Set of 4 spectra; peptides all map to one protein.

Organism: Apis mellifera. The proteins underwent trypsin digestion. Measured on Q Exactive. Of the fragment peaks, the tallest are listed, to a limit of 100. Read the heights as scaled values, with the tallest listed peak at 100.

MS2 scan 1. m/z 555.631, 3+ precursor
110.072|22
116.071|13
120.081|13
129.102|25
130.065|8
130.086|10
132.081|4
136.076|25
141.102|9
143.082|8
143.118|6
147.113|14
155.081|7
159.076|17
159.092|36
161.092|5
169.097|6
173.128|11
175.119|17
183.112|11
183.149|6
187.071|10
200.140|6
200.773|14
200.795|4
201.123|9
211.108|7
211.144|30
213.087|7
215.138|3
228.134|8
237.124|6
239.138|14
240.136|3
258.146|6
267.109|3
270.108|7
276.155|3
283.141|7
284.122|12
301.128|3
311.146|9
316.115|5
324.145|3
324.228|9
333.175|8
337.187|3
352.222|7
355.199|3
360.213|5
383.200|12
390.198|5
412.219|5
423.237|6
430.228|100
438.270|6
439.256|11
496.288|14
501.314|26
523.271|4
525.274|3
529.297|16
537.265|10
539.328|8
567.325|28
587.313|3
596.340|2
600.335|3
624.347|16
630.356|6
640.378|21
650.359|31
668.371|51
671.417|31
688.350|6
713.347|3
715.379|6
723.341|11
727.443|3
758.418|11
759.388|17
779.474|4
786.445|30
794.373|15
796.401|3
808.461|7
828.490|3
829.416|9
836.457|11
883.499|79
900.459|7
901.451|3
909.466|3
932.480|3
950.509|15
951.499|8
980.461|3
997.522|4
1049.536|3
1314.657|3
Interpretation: RPEIATPANWVPGEK
ID confidence: near certain
Could also be: none close
Fragment annotation: 430.228 is y4, 668.371 is b6, 159.092 is imm. W, 650.359 is b6-H2O, 567.325 is b5, 129.102 is y1-H2O, 640.378 is a6, 529.297 is y5, 950.509 is b9, 147.113 is y1, 496.288 is b4, 284.122 is int(PGE), 383.200 is b3, 836.457 is b8, 130.086 is y1-NH3, 829.416 is y7, 539.328 is a5, 333.175 is y3, 283.141 is int(PAN), 808.461 is a8, 900.459 is y8, 258.146 is y2-H2O, 715.379 is y6, 412.219 is y4-H2O, 997.522 is y9, 932.480 is b9-H2O, 276.155 is y2, 240.136 is b4-NH3²⁺
Likely co-fragmented peptide: LNPDGLAALAR (2+), giving 175.119 is y1, 228.134 is b2, 501.314 is y5, 671.417 is y7, 786.445 is y8, 883.499 is y9

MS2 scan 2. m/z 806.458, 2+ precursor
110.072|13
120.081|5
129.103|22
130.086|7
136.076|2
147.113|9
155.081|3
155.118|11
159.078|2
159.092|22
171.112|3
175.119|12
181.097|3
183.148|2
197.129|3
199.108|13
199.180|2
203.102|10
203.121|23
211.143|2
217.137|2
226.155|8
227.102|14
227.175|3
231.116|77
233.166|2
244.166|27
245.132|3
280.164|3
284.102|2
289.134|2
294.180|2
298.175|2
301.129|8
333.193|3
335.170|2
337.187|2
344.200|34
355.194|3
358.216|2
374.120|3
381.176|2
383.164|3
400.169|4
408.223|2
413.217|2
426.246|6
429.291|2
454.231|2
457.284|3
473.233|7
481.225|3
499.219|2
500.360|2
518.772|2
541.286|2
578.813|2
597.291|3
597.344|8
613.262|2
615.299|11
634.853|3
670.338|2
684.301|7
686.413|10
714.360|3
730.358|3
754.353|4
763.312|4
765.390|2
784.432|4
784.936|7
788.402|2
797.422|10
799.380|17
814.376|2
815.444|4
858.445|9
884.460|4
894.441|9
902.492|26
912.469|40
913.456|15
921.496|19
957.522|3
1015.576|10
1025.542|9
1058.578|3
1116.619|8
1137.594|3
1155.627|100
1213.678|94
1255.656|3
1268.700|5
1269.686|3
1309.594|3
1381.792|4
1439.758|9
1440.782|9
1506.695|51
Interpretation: VMILPTVKDEELPK
ID confidence: near certain
Could also be: none close
Fragment annotation: 1155.627 is y10, 231.116 is b2, 344.200 is b3, 244.166 is y2, 203.121 is a2, 129.103 is y1-H2O, 147.113 is y1, 858.445 is y7, 226.155 is y2-H2O, 130.086 is y1-NH3, 1268.700 is y11, 1381.792 is y12, 1058.578 is y9, 730.358 is y6, 1255.656 is b11, 634.853 is y11²⁺, 457.284 is b4, 957.522 is y8, 280.164 is int(PTV-H2O), 374.120 is int(DEE), 670.338 is int(PTVKDE), 429.291 is a4, 298.175 is int(PTV), 358.216 is int(MIL)

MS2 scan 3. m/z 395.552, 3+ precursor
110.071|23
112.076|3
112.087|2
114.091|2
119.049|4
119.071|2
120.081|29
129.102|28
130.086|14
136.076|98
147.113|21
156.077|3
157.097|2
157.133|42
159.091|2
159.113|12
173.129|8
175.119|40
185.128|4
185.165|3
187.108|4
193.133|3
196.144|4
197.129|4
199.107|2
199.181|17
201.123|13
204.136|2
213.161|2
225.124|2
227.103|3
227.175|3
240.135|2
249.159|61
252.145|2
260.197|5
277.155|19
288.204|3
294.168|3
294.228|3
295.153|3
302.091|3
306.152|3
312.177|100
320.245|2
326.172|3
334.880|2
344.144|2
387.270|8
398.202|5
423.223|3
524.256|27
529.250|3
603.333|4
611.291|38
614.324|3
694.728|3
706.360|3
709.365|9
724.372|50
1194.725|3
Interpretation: ALYIISPDHR
ID confidence: near certain
Could also be: none close
Fragment annotation: 312.177 is y2, 136.076 is imm. Y, 249.159 is int(LY-CO), 724.372 is y6, 157.133 is a2, 175.119 is y1, 611.291 is y5, 524.256 is y4, 110.071 is imm. H, 277.155 is int(LY), 199.181 is int(II-CO), 201.123 is int(IS), 173.129 is int(IS-CO), 185.128 is b2, 706.360 is y6-H2O, 227.175 is int(II), 294.168 is y2-H2O, 306.152 is y5²⁺, 295.153 is y2-NH3, 112.087 is imm. R-NH3

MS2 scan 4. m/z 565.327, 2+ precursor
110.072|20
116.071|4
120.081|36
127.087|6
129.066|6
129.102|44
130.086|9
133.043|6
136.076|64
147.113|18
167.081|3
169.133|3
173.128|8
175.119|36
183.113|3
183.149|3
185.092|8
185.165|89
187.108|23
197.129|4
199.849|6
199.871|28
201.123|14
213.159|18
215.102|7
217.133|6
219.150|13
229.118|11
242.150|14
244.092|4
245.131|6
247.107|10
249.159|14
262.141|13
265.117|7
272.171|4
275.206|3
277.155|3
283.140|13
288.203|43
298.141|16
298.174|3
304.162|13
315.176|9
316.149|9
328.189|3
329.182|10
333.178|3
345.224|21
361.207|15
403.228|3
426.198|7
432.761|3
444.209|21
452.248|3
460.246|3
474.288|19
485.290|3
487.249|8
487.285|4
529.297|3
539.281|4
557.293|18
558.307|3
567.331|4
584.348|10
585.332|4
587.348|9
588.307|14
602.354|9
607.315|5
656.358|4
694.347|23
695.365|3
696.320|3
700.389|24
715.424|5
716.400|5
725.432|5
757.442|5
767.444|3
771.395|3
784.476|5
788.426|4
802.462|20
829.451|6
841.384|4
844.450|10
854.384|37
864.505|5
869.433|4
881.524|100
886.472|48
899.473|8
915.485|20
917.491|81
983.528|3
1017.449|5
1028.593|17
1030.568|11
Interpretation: VIDSLQLVDK
ID confidence: near certain
Could also be: none close
Fragment annotation: 185.165 is a2, 917.491 is y8, 129.102 is y1-H2O, 444.209 is int(DSLQ), 802.462 is y7, 474.288 is y4, 213.159 is b2, 147.113 is y1, 298.141 is int(IDS-H2O), 361.207 is y3, 262.141 is y2, 1030.568 is y9, 584.348 is y5-H2O, 329.182 is int(SLQ), 130.086 is y1-NH3, 602.354 is y5, 316.149 is int(IDS), 899.473 is y8-H2O, 715.424 is y6, 656.358 is b6, 585.332 is y5-NH3, 983.528 is b9, 328.189 is b3

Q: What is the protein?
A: 1-Cys peroxiredoxin (551975, A0A7M6UVD3).

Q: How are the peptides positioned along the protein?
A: ALYIISPDHR (128-137), VIDSLQLVDK (158-167), RPEIATPANWVPGEK (168-182), VMILPTVKDEELPK (183-196).

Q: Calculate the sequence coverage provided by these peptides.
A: 22% of the protein: 49 of 220 residues.